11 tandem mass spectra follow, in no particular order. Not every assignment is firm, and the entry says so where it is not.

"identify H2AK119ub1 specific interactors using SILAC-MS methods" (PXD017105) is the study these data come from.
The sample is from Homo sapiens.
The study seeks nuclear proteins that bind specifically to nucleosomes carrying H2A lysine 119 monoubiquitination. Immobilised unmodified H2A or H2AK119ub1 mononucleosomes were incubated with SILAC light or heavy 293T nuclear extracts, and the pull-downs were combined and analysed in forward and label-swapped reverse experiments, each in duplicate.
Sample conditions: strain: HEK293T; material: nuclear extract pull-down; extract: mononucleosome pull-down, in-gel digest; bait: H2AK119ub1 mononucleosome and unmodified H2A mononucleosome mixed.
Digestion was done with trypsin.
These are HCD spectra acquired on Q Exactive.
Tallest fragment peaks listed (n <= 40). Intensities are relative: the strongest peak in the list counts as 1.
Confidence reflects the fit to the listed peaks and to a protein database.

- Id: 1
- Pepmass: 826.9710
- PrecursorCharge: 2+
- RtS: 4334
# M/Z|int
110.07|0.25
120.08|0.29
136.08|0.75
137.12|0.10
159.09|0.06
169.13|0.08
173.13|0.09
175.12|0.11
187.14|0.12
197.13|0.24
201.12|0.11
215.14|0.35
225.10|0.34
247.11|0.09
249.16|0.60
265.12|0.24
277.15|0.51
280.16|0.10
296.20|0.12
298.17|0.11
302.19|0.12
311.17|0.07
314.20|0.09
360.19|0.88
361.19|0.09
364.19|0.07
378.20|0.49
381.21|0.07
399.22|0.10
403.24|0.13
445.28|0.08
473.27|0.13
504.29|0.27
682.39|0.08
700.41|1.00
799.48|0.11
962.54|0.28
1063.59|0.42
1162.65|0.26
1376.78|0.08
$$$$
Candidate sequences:
1. LYTLVTYVPVTTFK[+8.0142], high
Modifications: a heavy SILAC label on K14
Assignments: 120.08 -> imm. F; 136.08 -> imm. Y; 137.12 -> y1-H2O; 169.13 -> internal VP-CO; 173.13 -> internal VT-CO; 187.14 -> internal TL-CO; 197.13 -> internal VP; 201.12 -> internal VT; 215.14 -> internal TL; 247.11 -> internal YT-H2O; 249.16 -> a2; 265.12 -> internal YT; 277.15 -> b2; 280.16 -> internal PVT-H2O; 296.20 -> internal VPV; 298.17 -> internal PVT; 302.19 -> y2; 314.20 -> internal TLV; 360.19 -> b3-H2O; 378.20 -> b3; 399.22 -> internal PVTT; 403.24 -> y3; 473.27 -> b4-H2O; 504.29 -> y4; 682.39 -> y6-H2O; 700.41 -> y6; 799.48 -> y7; 962.54 -> y8; 1063.59 -> y9; 1162.65 -> y10; 1376.78 -> y12

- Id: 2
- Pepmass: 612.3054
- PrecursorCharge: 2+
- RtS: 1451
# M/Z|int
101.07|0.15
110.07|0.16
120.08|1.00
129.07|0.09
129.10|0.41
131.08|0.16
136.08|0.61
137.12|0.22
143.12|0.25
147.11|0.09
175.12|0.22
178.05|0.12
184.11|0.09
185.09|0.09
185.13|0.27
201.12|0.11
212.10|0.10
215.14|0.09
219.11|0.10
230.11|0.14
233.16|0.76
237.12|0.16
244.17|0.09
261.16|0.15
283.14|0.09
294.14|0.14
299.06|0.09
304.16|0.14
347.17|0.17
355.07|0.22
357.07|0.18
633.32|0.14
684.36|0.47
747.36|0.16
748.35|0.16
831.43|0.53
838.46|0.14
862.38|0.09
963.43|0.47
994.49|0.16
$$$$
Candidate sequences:
1. AGTYFSNQAVR[+10.0083], high
Modifications: a heavy SILAC label on R11
Assignments: 101.07 -> a2; 120.08 -> imm. F; 129.07 -> b2; 136.08 -> imm. Y; 185.13 -> y1; 212.10 -> b3-H2O; 230.11 -> b3; 684.36 -> y6; 831.43 -> y7; 994.49 -> y8

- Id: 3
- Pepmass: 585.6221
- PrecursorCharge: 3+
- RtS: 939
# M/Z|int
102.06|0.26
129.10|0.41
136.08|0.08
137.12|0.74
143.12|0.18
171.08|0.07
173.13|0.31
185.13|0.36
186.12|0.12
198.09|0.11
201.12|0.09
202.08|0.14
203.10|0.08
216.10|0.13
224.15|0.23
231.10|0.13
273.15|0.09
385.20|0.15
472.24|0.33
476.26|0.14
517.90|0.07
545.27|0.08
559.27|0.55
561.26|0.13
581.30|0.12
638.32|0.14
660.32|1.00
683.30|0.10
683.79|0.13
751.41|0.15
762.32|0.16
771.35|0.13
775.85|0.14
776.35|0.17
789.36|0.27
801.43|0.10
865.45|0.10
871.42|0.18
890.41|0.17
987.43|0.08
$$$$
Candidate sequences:
1. SK[+8.0142]EEVGINTETSSAER[+10.0083], high
Modifications: a heavy SILAC label on K2 and a heavy SILAC label on R16
Assignments: 102.06 -> imm. E; 185.13 -> y1; 198.09 -> internal NT-H2O; 203.10 -> internal TE-CO; 216.10 -> internal NT; 224.15 -> b2; 231.10 -> internal TE; 385.20 -> y3; 472.24 -> y4; 559.27 -> y5; 581.30 -> b5; 638.32 -> b6; 660.32 -> y6; 751.41 -> b7; 771.35 -> y7-H2O; 789.36 -> y7; 865.45 -> b8; 890.41 -> y8; 987.43 -> y9-NH3

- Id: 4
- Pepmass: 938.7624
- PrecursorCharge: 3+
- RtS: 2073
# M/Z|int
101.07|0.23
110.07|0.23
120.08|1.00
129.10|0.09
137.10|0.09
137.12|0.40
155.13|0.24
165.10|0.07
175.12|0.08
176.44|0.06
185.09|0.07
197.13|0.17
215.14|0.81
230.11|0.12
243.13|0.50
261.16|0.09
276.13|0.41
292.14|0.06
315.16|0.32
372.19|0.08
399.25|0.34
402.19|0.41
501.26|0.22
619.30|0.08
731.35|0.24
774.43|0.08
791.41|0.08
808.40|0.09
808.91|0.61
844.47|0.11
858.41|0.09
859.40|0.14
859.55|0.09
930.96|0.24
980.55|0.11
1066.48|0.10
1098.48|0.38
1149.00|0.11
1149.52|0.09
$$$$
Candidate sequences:
1. ELFQTPGHTEESM[+15.9949]TDDK[+8.0142]ITEVSC[+57.0215]K[+8.0142], medium
2. ELFQTP[+15.9949]GHTEESMTDDK[+8.0142]ITEVSC[+57.0215]K[+8.0142], very low
These differ only in where the modification sits.
Assignments for the leading candidate: 101.07 -> imm. Q; 110.07 -> imm. H; 120.08 -> imm. F; 137.12 -> y1-H2O; 155.13 -> y1; 215.14 -> a2; 230.11 -> internal QT; 243.13 -> b2; 261.16 -> internal LF; 276.13 -> internal FQ; 292.14 -> internal PGH; 315.16 -> y2; 372.19 -> b3-H2O; 402.19 -> y3; 501.26 -> y4; 619.30 -> b5; 731.35 -> y6; 980.55 -> y8; 1098.48 -> y19²⁺; 1149.00 -> y20²⁺

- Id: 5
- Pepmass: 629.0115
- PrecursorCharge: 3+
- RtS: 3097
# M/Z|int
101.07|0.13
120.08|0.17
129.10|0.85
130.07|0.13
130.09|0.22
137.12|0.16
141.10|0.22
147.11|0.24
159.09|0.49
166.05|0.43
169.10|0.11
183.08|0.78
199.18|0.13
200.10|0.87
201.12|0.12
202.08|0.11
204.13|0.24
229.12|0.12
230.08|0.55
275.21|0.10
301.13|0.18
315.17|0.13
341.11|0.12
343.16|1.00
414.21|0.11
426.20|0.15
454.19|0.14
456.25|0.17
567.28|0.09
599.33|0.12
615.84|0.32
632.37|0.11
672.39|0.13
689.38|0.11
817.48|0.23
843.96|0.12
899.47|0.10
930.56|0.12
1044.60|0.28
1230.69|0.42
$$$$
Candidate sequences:
1. AQNDLIWNIKD[+57.0215]ELKK, very low
2. AQNDLIWNIKDE[+57.0215]LKK, very low
3. AQNDLIWNIK[+57.0215]DELKK, very low
These differ only in where the modification sits.
Assignments for the leading candidate: 101.07 -> imm. Q; 129.10 -> y1-H2O; 130.09 -> y1-NH3; 147.11 -> y1; 159.09 -> imm. W; 183.08 -> b2-NH3; 200.10 -> b2; 201.12 -> internal DL-CO; 202.08 -> internal ND-CO; 229.12 -> internal DL; 230.08 -> internal ND; 275.21 -> y2; 301.13 -> internal WN; 343.16 -> internal NDL; 456.25 -> internal NDLI; 615.84 -> y9²⁺; 672.39 -> y10²⁺; 817.48 -> y6; 930.56 -> y7; 1044.60 -> y8; 1230.69 -> y9

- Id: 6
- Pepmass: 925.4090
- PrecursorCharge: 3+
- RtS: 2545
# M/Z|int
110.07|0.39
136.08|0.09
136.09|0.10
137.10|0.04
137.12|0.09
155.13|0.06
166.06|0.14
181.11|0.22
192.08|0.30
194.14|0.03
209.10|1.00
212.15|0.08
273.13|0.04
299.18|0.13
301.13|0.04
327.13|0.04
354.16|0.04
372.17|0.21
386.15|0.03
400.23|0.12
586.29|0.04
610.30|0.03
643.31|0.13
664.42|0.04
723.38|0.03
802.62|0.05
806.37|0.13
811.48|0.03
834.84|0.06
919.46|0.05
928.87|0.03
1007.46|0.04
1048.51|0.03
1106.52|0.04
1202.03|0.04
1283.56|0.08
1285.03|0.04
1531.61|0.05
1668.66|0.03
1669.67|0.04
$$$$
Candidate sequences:
1. AHYGSSAYGLVHC[+57.0215]C[+57.0215]YEIYGGETSGK[+8.0142], high
Modifications: carbamidomethylation on C13, carbamidomethylation on C14 and a heavy SILAC label on K25
Assignments: 110.07 -> imm. H; 136.08 -> imm. Y; 137.12 -> y1-H2O; 155.13 -> y1; 181.11 -> a2; 194.14 -> y2-H2O; 209.10 -> b2; 212.15 -> y2; 273.13 -> internal HY-CO; 299.18 -> y3; 301.13 -> internal HY; 354.16 -> b3-H2O; 372.17 -> b3; 400.23 -> y4; 586.29 -> y6; 643.31 -> y7; 806.37 -> y8; 834.84 -> y14²⁺; 919.46 -> y9; 1007.46 -> b10; 1048.51 -> y10; 1106.52 -> b11; 1202.03 -> y22²⁺; 1283.56 -> y23²⁺; 1531.61 -> y13

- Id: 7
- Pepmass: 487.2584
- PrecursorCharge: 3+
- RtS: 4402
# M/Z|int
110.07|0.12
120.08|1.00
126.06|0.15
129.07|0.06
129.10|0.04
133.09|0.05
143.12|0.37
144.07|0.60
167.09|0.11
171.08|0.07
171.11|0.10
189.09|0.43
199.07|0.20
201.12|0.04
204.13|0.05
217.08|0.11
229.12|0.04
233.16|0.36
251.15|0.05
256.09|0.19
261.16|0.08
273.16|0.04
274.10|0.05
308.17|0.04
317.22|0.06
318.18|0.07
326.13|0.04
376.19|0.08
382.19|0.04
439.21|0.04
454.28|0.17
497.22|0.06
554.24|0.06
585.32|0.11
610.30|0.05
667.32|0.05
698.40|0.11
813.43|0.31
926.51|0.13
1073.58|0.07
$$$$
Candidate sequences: none found

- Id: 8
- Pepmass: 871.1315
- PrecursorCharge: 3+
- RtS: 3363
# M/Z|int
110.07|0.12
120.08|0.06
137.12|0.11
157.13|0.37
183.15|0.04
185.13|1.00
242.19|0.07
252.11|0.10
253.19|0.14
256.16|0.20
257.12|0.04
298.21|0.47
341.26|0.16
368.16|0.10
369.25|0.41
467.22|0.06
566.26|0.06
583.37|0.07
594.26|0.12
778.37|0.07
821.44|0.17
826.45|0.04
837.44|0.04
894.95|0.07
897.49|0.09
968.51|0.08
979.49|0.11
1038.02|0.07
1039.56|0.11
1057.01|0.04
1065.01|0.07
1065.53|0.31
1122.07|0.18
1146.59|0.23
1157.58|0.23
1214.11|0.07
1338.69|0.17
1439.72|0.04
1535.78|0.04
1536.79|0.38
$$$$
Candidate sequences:
1. LAIALGDAVNHPTPMAAAANEVYK[+8.0142]R[+10.0083], high
Modifications: a heavy SILAC label on K24 and a heavy SILAC label on R25
Assignments: 110.07 -> imm. H; 157.13 -> a2; 185.13 -> b2; 252.11 -> internal NH; 256.16 -> internal AIA; 257.12 -> internal AAN; 298.21 -> b3; 341.26 -> a4; 369.25 -> b4; 583.37 -> y4; 826.45 -> y6; 837.44 -> y15²⁺; 897.49 -> y7; 968.51 -> y8; 979.49 -> y18²⁺; 1039.56 -> y9; 1057.01 -> y20-NH3²⁺; 1065.53 -> y20²⁺; 1122.07 -> y21²⁺; 1157.58 -> y22²⁺; 1214.11 -> b24²⁺; 1338.69 -> y12; 1439.72 -> y13; 1536.79 -> y14

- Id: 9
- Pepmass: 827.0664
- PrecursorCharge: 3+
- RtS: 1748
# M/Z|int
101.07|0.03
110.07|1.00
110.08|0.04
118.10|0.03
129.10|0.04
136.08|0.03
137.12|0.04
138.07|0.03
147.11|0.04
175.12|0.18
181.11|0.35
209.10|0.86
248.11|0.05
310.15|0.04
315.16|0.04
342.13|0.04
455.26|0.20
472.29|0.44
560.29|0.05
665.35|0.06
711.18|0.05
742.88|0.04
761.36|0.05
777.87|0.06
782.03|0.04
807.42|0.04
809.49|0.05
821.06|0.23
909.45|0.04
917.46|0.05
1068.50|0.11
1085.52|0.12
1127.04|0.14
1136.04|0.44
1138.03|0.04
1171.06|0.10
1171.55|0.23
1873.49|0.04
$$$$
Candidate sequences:
1. HATAEEVEEEER[+10.0083]DR[+10.0083]IPGPVC[+57.0215]K[+8.0142], fairly high
Modifications: a heavy SILAC label on R12, a heavy SILAC label on R14, carbamidomethylation on C20 and a heavy SILAC label on K21
Assignments: 110.07 -> imm. H; 137.12 -> y1-H2O; 181.11 -> a2; 209.10 -> b2; 310.15 -> b3; 315.16 -> y2; 665.35 -> y6; 821.06 -> prec-H2O³⁺; 1085.52 -> y18²⁺; 1127.04 -> y19-H2O²⁺; 1136.04 -> y19²⁺; 1171.55 -> y20²⁺

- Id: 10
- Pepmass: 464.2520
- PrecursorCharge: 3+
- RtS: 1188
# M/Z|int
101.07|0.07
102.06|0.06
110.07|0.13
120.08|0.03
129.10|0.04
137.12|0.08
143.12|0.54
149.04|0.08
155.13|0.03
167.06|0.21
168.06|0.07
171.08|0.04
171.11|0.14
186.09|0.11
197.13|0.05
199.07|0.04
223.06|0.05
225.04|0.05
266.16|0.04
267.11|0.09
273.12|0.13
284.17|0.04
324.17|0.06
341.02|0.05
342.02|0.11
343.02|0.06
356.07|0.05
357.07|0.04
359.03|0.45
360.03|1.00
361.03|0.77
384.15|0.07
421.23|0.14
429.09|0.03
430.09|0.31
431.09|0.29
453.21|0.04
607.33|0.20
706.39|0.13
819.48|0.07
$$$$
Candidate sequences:
1. AVESGQLVSVHEK[+8.0142], high
Modifications: a heavy SILAC label on K13
Assignments: 101.07 -> imm. Q; 102.06 -> imm. E; 110.07 -> imm. H; 137.12 -> y1-H2O; 143.12 -> a2; 155.13 -> y1; 171.11 -> b2; 266.16 -> y2-H2O; 273.12 -> internal SGQ; 284.17 -> y2; 324.17 -> internal SVH; 421.23 -> y3; 453.21 -> internal SVHE; 607.33 -> y5; 706.39 -> y6; 819.48 -> y7

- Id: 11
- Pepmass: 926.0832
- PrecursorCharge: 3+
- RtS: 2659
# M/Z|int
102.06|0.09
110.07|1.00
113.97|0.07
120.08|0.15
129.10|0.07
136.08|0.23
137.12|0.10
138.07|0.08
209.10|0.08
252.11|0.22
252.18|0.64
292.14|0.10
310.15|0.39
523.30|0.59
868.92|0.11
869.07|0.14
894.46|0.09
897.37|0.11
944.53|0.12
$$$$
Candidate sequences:
1. TAHNSEAADLEESFNEHELEPSSPK[+8.0142], low
Assignments: 102.06 -> imm. E; 110.07 -> imm. H; 120.08 -> imm. F; 137.12 -> y1-H2O; 209.10 -> internal AH; 252.11 -> internal HN; 252.18 -> y2; 292.14 -> b3-H2O; 310.15 -> b3; 523.30 -> y5; 894.46 -> y8; 897.37 -> b9